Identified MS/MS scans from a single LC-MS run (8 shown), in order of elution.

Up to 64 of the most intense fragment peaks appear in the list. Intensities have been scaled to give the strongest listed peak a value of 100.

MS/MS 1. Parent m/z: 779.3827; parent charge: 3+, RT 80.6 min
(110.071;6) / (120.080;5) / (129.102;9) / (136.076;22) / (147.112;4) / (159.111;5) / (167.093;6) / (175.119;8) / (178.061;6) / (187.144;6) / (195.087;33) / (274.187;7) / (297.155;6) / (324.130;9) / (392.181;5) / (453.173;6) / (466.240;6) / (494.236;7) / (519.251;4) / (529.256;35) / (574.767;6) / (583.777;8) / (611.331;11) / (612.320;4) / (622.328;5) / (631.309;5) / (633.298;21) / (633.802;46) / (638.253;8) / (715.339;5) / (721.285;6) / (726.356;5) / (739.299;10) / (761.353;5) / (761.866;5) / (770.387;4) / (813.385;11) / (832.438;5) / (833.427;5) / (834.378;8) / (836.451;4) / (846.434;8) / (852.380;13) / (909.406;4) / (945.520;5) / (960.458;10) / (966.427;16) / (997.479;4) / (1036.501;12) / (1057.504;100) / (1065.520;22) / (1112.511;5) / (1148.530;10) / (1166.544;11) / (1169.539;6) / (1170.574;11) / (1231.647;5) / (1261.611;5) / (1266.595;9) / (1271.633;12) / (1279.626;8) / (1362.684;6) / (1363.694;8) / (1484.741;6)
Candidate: GHEEGQTIGGVTLPFSDHAEVR
Confidence in the match: confident, 99%
Formula: C100H154N30O35
Precursor error: +3.0 ppm
What each peak is:
(110.071;6) = imm. H / (120.080;5) = imm. F / (129.102;9) = ? / (136.076;22) = ? / (147.112;4) = ? / (159.111;5) = ? / (167.093;6) = a2 / (175.119;8) = y1 / (178.061;6) = ? / (187.144;6) = ? / (195.087;33) = b2 / (274.187;7) = y2 / (297.155;6) = ? / (324.130;9) = b3 / (392.181;5) = ? / (453.173;6) = b4 / (466.240;6) = ? / (494.236;7) = ? / (519.251;4) = ? / (529.256;35) = y9^2 / (574.767;6) = b12-H2O^2 / (583.777;8) = b12^2 / (611.331;11) = y5 / (612.320;4) = ? / (622.328;5) = ? / (631.309;5) = b13-H2O^2 / (633.298;21) = ? / (633.802;46) = ? / (638.253;8) = b6 / (715.339;5) = ? / (721.285;6) = b7-H2O / (726.356;5) = y6 / (739.299;10) = b7 / (761.353;5) = ? / (761.866;5) = ? / (770.387;4) = ? / (813.385;11) = y7 / (832.438;5) = ? / (833.427;5) = ? / (834.378;8) = b8-H2O / (836.451;4) = ? / (846.434;8) = ? / (852.380;13) = b8 / (909.406;4) = b9 / (945.520;5) = ? / (960.458;10) = y8 / (966.427;16) = b10 / (997.479;4) = ? / (1036.501;12) = ? / (1057.504;100) = y9 / (1065.520;22) = ? / (1112.511;5) = ? / (1148.530;10) = b12-H2O / (1166.544;11) = b12 / (1169.539;6) = ? / (1170.574;11) = ? / (1231.647;5) = ? / (1261.611;5) = b13-H2O / (1266.595;9) = ? / (1271.633;12) = y11 / (1279.626;8) = b13 / (1362.684;6) = ? / (1363.694;8) = ? / (1484.741;6) = y14

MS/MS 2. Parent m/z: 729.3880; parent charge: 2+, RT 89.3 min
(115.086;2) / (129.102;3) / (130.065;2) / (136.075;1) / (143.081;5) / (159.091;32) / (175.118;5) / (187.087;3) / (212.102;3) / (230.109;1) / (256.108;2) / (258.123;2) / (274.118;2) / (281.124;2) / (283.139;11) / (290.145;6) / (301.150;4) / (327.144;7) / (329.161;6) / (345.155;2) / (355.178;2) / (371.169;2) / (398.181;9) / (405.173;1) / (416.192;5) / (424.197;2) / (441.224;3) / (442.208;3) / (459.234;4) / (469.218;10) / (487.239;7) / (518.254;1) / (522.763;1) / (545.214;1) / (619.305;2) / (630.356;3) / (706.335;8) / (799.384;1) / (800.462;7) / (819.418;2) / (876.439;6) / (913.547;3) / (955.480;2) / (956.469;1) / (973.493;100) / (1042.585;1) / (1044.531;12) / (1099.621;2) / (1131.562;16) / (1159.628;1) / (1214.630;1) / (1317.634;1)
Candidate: AATDGEIAVAEAIAR
Confidence in the match: probable, 90%
Formula: C61H104N18O23
Precursor error: +6.4 ppm
What each peak is:
(115.086;2) = a2 / (129.102;3) = ? / (130.065;2) = ? / (136.075;1) = ? / (143.081;5) = b2 / (159.091;32) = ? / (175.118;5) = y1 / (187.087;3) = ? / (212.102;3) = ? / (230.109;1) = ? / (256.108;2) = ? / (258.123;2) = ? / (274.118;2) = ? / (281.124;2) = ? / (283.139;11) = ? / (290.145;6) = ? / (301.150;4) = ? / (327.144;7) = ? / (329.161;6) = ? / (345.155;2) = ? / (355.178;2) = ? / (371.169;2) = ? / (398.181;9) = ? / (405.173;1) = ? / (416.192;5) = ? / (424.197;2) = ? / (441.224;3) = ? / (442.208;3) = ? / (459.234;4) = ? / (469.218;10) = ? / (487.239;7) = ? / (518.254;1) = ? / (522.763;1) = ? / (545.214;1) = b6 / (619.305;2) = ? / (630.356;3) = y6 / (706.335;8) = ? / (799.384;1) = ? / (800.462;7) = y8 / (819.418;2) = ? / (876.439;6) = ? / (913.547;3) = y9 / (955.480;2) = ? / (956.469;1) = ? / (973.493;100) = ? / (1042.585;1) = y10 / (1044.531;12) = ? / (1099.621;2) = y11 / (1131.562;16) = ? / (1159.628;1) = ? / (1214.630;1) = y12 / (1317.634;1) = ?
Probably mixed in: AAWSAPGISTLDDR/2 at m/z 730.36, with y2 290.145, b3 329.161, y3 405.173, b4 416.192, y4 518.254, y5 619.305, y6 706.335, y7 819.418, y8 876.439, y9 973.493, y10 1044.531, y11 1131.562, y12 1317.634

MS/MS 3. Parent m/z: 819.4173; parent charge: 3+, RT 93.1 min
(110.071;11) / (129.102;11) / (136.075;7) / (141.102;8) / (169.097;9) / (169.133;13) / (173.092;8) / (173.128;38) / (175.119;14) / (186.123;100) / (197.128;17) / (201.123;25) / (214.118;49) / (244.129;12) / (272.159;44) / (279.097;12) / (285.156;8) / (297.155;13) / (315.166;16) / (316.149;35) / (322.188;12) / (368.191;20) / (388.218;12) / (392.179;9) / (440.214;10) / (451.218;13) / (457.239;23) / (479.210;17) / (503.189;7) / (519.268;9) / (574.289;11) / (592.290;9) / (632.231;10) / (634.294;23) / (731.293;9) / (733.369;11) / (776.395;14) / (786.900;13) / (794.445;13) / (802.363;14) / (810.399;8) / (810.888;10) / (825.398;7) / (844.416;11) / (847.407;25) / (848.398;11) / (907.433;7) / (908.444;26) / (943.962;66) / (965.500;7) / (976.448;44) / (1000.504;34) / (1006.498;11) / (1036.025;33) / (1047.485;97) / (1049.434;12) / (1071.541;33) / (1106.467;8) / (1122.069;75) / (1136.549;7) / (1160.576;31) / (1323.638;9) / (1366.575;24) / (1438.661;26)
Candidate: NVTAAIAQDIC[Carbamidomethyl]ADRYPAGSPLPR
Confidence in the match: probable, 90%
Formula: C105H170N32O34S
Precursor error: +0.9 ppm
What each peak is:
(110.071;11) = ? / (129.102;11) = ? / (136.075;7) = imm. Y / (141.102;8) = int. PA-CO / (169.097;9) = int. PA / (169.133;13) = ? / (173.092;8) = int. TA / (173.128;38) = ? / (175.119;14) = y1 / (186.123;100) = a2 / (197.128;17) = ? / (201.123;25) = ? / (214.118;49) = b2 / (244.129;12) = int. TAA / (272.159;44) = int. VTA / (279.097;12) = ? / (285.156;8) = ? / (297.155;13) = b3-H2O / (315.166;16) = b3 / (316.149;35) = ? / (322.188;12) = ? / (368.191;20) = b4-H2O / (388.218;12) = ? / (392.179;9) = ? / (440.214;10) = b5-NH3 / (451.218;13) = ? / (457.239;23) = b5 / (479.210;17) = ? / (503.189;7) = ? / (519.268;9) = ? / (574.289;11) = ? / (592.290;9) = ? / (632.231;10) = ? / (634.294;23) = ? / (731.293;9) = ? / (733.369;11) = ? / (776.395;14) = ? / (786.900;13) = y14^2 / (794.445;13) = y8 / (802.363;14) = ? / (810.399;8) = ? / (810.888;10) = ? / (825.398;7) = ? / (844.416;11) = y15^2 / (847.407;25) = ? / (848.398;11) = ? / (907.433;7) = b17-NH3^2 / (908.444;26) = y16^2 / (943.962;66) = y17^2 / (965.500;7) = ? / (976.448;44) = ? / (1000.504;34) = y18^2 / (1006.498;11) = ? / (1036.025;33) = y19^2 / (1047.485;97) = ? / (1049.434;12) = ? / (1071.541;33) = y20^2 / (1106.467;8) = ? / (1122.069;75) = y21^2 / (1136.549;7) = ? / (1160.576;31) = ? / (1323.638;9) = ? / (1366.575;24) = ? / (1438.661;26) = ?
Probably mixed in: TVDYLAENVDC[Carbamidomethyl]ALR/2 at m/z 819.89, with b2 201.123, b3 316.149, b4 479.210, y4 519.268, y5 634.294, y6 733.369, y7 847.407, y8 976.448, y9 1047.485, y10 1160.576, y11 1323.638, y12 1438.661

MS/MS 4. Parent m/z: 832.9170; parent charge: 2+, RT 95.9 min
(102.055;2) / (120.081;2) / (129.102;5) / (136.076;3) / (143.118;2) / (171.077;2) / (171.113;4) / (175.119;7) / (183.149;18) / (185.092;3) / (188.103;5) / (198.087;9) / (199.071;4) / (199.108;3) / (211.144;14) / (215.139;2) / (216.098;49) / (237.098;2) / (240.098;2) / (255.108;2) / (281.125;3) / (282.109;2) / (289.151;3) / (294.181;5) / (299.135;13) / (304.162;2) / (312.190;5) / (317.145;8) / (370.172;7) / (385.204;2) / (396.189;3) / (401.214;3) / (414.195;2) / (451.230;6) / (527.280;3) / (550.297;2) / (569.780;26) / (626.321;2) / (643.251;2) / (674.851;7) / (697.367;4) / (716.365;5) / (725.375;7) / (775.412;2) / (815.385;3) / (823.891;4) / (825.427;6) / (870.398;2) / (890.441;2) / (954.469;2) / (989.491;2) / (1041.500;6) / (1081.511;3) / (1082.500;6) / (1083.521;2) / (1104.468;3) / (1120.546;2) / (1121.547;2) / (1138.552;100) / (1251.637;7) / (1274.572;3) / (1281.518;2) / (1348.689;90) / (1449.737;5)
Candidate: NTTPLPSEQFVFER
Confidence in the match: confident, 99%
Formula: C75H113N19O24
Precursor error: -0.7 ppm
What each peak is:
(102.055;2) = imm. E / (120.081;2) = imm. F / (129.102;5) = ? / (136.076;3) = ? / (143.118;2) = ? / (171.077;2) = ? / (171.113;4) = int. TP-CO / (175.119;7) = y1 / (183.149;18) = int. PL-CO / (185.092;3) = int. PS / (188.103;5) = a2 / (198.087;9) = b2-H2O / (199.071;4) = b2-NH3 / (199.108;3) = int. TP / (211.144;14) = int. PL / (215.139;2) = ? / (216.098;49) = b2 / (237.098;2) = ? / (240.098;2) = ? / (255.108;2) = ? / (281.125;3) = ? / (282.109;2) = ? / (289.151;3) = a3 / (294.181;5) = int. TPL-H2O / (299.135;13) = b3-H2O / (304.162;2) = y2 / (312.190;5) = int. TPL / (317.145;8) = b3 / (370.172;7) = ? / (385.204;2) = ? / (396.189;3) = b4-H2O / (401.214;3) = ? / (414.195;2) = b4 / (451.230;6) = y3 / (527.280;3) = b5 / (550.297;2) = y4 / (569.780;26) = y9^2 / (626.321;2) = y10^2 / (643.251;2) = ? / (674.851;7) = y11^2 / (697.367;4) = y5 / (716.365;5) = y12-H2O^2 / (725.375;7) = y12^2 / (775.412;2) = ? / (815.385;3) = ? / (823.891;4) = ? / (825.427;6) = y6 / (870.398;2) = ? / (890.441;2) = ? / (954.469;2) = y7 / (989.491;2) = ? / (1041.500;6) = y8 / (1081.511;3) = ? / (1082.500;6) = ? / (1083.521;2) = ? / (1104.468;3) = ? / (1120.546;2) = y9-H2O / (1121.547;2) = y9-H2O+i / (1138.552;100) = y9 / (1251.637;7) = y10 / (1274.572;3) = ? / (1281.518;2) = ? / (1348.689;90) = y11 / (1449.737;5) = y12

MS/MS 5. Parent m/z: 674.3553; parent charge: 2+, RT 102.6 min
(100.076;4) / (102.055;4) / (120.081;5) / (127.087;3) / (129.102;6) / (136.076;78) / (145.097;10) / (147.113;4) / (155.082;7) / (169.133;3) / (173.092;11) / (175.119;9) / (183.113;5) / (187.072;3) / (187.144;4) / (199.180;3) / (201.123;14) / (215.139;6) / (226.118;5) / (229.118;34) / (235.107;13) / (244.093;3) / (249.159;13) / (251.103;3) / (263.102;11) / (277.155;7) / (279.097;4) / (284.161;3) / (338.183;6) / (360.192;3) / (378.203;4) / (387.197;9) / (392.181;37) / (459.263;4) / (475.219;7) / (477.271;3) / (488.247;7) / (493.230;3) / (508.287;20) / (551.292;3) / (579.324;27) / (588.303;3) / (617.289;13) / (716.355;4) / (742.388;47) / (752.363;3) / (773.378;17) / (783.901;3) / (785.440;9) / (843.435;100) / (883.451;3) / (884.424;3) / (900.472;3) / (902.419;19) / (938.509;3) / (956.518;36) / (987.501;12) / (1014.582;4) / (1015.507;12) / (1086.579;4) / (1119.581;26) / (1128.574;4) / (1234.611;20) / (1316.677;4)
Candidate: IDYLTYAGIYR
Confidence in the match: probable, 90%
Formula: C64H94N14O18
Precursor error: +6.7 ppm
What each peak is:
(100.076;4) = ? / (102.055;4) = ? / (120.081;5) = ? / (127.087;3) = ? / (129.102;6) = ? / (136.076;78) = imm. Y / (145.097;10) = ? / (147.113;4) = ? / (155.082;7) = ? / (169.133;3) = ? / (173.092;11) = ? / (175.119;9) = y1 / (183.113;5) = ? / (187.072;3) = ? / (187.144;4) = int. LT-CO / (199.180;3) = ? / (201.123;14) = a2 / (215.139;6) = int. LT / (226.118;5) = ? / (229.118;34) = b2 / (235.107;13) = int. YA / (244.093;3) = ? / (249.159;13) = int. YL-CO / (251.103;3) = int. DY-CO / (263.102;11) = ? / (277.155;7) = int. YL / (279.097;4) = int. DY / (284.161;3) = ? / (338.183;6) = y2 / (360.192;3) = int. YLT-H2O / (378.203;4) = int. YLT / (387.197;9) = ? / (392.181;37) = b3 / (459.263;4) = ? / (475.219;7) = ? / (477.271;3) = ? / (488.247;7) = ? / (493.230;3) = int. DYLT / (508.287;20) = y4 / (551.292;3) = y9-H2O^2 / (579.324;27) = y5 / (588.303;3) = b5-H2O / (617.289;13) = ? / (716.355;4) = ? / (742.388;47) = y6 / (752.363;3) = ? / (773.378;17) = ? / (783.901;3) = ? / (785.440;9) = ? / (843.435;100) = y7 / (883.451;3) = ? / (884.424;3) = ? / (900.472;3) = ? / (902.419;19) = ? / (938.509;3) = y8-H2O / (956.518;36) = y8 / (987.501;12) = ? / (1014.582;4) = ? / (1015.507;12) = ? / (1086.579;4) = ? / (1119.581;26) = y9 / (1128.574;4) = ? / (1234.611;20) = y10 / (1316.677;4) = ?

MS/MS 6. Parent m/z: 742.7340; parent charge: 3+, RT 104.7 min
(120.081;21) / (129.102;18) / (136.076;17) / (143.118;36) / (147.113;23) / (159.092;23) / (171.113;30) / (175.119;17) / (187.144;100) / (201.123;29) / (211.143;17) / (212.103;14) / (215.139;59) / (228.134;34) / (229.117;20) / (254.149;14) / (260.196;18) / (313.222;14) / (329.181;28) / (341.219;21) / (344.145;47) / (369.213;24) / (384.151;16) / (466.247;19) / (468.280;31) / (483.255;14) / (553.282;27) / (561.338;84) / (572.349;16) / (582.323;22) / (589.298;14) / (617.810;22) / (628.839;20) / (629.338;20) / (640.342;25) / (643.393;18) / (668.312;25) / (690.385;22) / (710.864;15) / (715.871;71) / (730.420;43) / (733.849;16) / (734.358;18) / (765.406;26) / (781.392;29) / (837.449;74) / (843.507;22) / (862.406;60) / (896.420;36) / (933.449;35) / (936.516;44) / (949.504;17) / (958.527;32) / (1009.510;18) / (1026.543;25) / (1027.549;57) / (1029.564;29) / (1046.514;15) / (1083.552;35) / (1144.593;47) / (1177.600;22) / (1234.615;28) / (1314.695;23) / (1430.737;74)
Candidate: TINPTGIVPVGPALDLDSPHGR
Confidence in the match: confident, 99%
Formula: C98H160N28O31
Precursor error: -0.1 ppm
What each peak is:
(120.081;21) = ? / (129.102;18) = ? / (136.076;17) = ? / (143.118;36) = ? / (147.113;23) = ? / (159.092;23) = ? / (171.113;30) = ? / (175.119;17) = y1 / (187.144;100) = a2 / (201.123;29) = ? / (211.143;17) = ? / (212.103;14) = ? / (215.139;59) = b2 / (228.134;34) = ? / (229.117;20) = ? / (254.149;14) = int. PVG / (260.196;18) = ? / (313.222;14) = ? / (329.181;28) = b3 / (341.219;21) = ? / (344.145;47) = int. DLD / (369.213;24) = int. PTGI / (384.151;16) = ? / (466.247;19) = y4 / (468.280;31) = int. PTGIV / (483.255;14) = ? / (553.282;27) = y5 / (561.338;84) = ? / (572.349;16) = ? / (582.323;22) = ? / (589.298;14) = y11^2 / (617.810;22) = y12^2 / (628.839;20) = ? / (629.338;20) = ? / (640.342;25) = ? / (643.393;18) = ? / (668.312;25) = y6 / (690.385;22) = ? / (710.864;15) = ? / (715.871;71) = y14^2 / (730.420;43) = ? / (733.849;16) = ? / (734.358;18) = ? / (765.406;26) = y15^2 / (781.392;29) = y7 / (837.449;74) = ? / (843.507;22) = ? / (862.406;60) = ? / (896.420;36) = y8 / (933.449;35) = ? / (936.516;44) = ? / (949.504;17) = y19^2 / (958.527;32) = ? / (1009.510;18) = y9 / (1026.543;25) = b21^2 / (1027.549;57) = ? / (1029.564;29) = ? / (1046.514;15) = ? / (1083.552;35) = ? / (1144.593;47) = ? / (1177.600;22) = y11 / (1234.615;28) = y12 / (1314.695;23) = ? / (1430.737;74) = y14
Probably mixed in: AVGLDADLSAGGLGLR/2 at m/z 742.91, with b2 171.113, b3 228.134, b4 341.219, y6 572.349, y8 730.420, y9 843.507, y10 958.527, y11 1029.564, y12 1144.593, y14 1314.695

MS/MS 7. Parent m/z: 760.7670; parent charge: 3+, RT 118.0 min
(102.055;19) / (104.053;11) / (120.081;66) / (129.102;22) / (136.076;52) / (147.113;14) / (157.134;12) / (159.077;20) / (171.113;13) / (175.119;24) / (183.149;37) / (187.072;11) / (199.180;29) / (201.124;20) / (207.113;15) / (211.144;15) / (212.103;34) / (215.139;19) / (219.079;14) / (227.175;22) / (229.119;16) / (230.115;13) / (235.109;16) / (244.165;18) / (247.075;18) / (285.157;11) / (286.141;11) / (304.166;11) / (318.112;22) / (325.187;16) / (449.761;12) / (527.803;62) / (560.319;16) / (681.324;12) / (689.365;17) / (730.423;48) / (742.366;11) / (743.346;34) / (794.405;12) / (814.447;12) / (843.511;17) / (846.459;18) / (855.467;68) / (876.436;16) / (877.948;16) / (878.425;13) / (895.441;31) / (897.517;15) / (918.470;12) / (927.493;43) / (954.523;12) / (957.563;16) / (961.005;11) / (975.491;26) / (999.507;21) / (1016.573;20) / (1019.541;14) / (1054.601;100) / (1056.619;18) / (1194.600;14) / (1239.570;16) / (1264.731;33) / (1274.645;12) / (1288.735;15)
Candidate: IITSTSSGVVAPIPNLGLSNALR
Confidence in the match: probable, 90%
Formula: C100H174N28O32
Precursor error: -2.5 ppm
What each peak is:
(102.055;19) = ? / (104.053;11) = ? / (120.081;66) = ? / (129.102;22) = ? / (136.076;52) = ? / (147.113;14) = ? / (157.134;12) = ? / (159.077;20) = ? / (171.113;13) = ? / (175.119;24) = y1 / (183.149;37) = ? / (187.072;11) = ? / (199.180;29) = a2 / (201.124;20) = ? / (207.113;15) = ? / (211.144;15) = ? / (212.103;34) = ? / (215.139;19) = ? / (219.079;14) = ? / (227.175;22) = b2 / (229.119;16) = ? / (230.115;13) = ? / (235.109;16) = ? / (244.165;18) = ? / (247.075;18) = ? / (285.157;11) = int. NLG / (286.141;11) = ? / (304.166;11) = ? / (318.112;22) = ? / (325.187;16) = int. IPN / (449.761;12) = ? / (527.803;62) = y10^2 / (560.319;16) = y5 / (681.324;12) = ? / (689.365;17) = ? / (730.423;48) = y7 / (742.366;11) = ? / (743.346;34) = ? / (794.405;12) = ? / (814.447;12) = ? / (843.511;17) = y8 / (846.459;18) = b9 / (855.467;68) = ? / (876.436;16) = ? / (877.948;16) = ? / (878.425;13) = ? / (895.441;31) = ? / (897.517;15) = ? / (918.470;12) = ? / (927.493;43) = ? / (954.523;12) = ? / (957.563;16) = y9 / (961.005;11) = ? / (975.491;26) = ? / (999.507;21) = ? / (1016.573;20) = b11 / (1019.541;14) = ? / (1054.601;100) = y10 / (1056.619;18) = ? / (1194.600;14) = ? / (1239.570;16) = ? / (1264.731;33) = y12 / (1274.645;12) = ? / (1288.735;15) = ?
Probably mixed in: FREGLDSLGLGEITLQSFGDK/3 at m/z 761.40, with y1 147.113, y6 681.324, y7 794.405, b8 918.470, b9 975.491, y11 1194.600, b12 1274.645

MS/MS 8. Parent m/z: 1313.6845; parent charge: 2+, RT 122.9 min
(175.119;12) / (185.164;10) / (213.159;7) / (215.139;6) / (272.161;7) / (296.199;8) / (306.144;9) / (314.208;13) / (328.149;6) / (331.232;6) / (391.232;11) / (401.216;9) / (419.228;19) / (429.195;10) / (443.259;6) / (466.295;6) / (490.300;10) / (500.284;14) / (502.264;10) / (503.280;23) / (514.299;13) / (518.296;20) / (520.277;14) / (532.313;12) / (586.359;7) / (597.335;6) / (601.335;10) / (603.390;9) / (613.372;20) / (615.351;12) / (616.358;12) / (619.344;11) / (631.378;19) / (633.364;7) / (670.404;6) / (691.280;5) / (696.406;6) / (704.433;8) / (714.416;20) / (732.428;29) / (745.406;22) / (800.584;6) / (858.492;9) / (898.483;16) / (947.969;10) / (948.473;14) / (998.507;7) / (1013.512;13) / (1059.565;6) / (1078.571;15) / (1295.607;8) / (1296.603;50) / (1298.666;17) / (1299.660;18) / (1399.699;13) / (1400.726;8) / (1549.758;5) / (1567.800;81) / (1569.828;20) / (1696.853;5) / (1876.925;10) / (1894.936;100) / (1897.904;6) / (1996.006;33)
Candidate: LVTFGITPTEPATGYGYIEIGDALK
Confidence in the match: confident, 99%
Formula: C122H188N26O38
Precursor error: -1.3 ppm
What each peak is:
(175.119;12) = ? / (185.164;10) = a2 / (213.159;7) = b2 / (215.139;6) = int. IT / (272.161;7) = int. GIT / (296.199;8) = b3-H2O / (306.144;9) = int. TFG / (314.208;13) = b3 / (328.149;6) = int. PTE / (331.232;6) = y3 / (391.232;11) = ? / (401.216;9) = ? / (419.228;19) = int. TFGI / (429.195;10) = int. TPTE / (443.259;6) = b4-H2O / (466.295;6) = ? / (490.300;10) = a5 / (500.284;14) = b5-H2O / (502.264;10) = ? / (503.280;23) = y5 / (514.299;13) = ? / (518.296;20) = b5 / (520.277;14) = ? / (532.313;12) = ? / (586.359;7) = ? / (597.335;6) = ? / (601.335;10) = ? / (603.390;9) = ? / (613.372;20) = b6-H2O / (615.351;12) = ? / (616.358;12) = y6 / (619.344;11) = ? / (631.378;19) = b6 / (633.364;7) = ? / (670.404;6) = ? / (691.280;5) = ? / (696.406;6) = ? / (704.433;8) = a7 / (714.416;20) = b7-H2O / (732.428;29) = b7 / (745.406;22) = y7 / (800.584;6) = ? / (858.492;9) = y8 / (898.483;16) = ? / (947.969;10) = y18^2 / (948.473;14) = y18^2+i / (998.507;7) = y19^2 / (1013.512;13) = ? / (1059.565;6) = b10 / (1078.571;15) = y10 / (1295.607;8) = ? / (1296.603;50) = ? / (1298.666;17) = y12 / (1299.660;18) = y12+i / (1399.699;13) = y13 / (1400.726;8) = ? / (1549.758;5) = ? / (1567.800;81) = y15 / (1569.828;20) = ? / (1696.853;5) = y16 / (1876.925;10) = y18-H2O / (1894.936;100) = y18 / (1897.904;6) = ? / (1996.006;33) = y19

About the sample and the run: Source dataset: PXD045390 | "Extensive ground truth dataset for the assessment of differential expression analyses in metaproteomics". Enzyme used for proteolysis: trypsin. Setup: Orbitrap Exploris 480, HCD.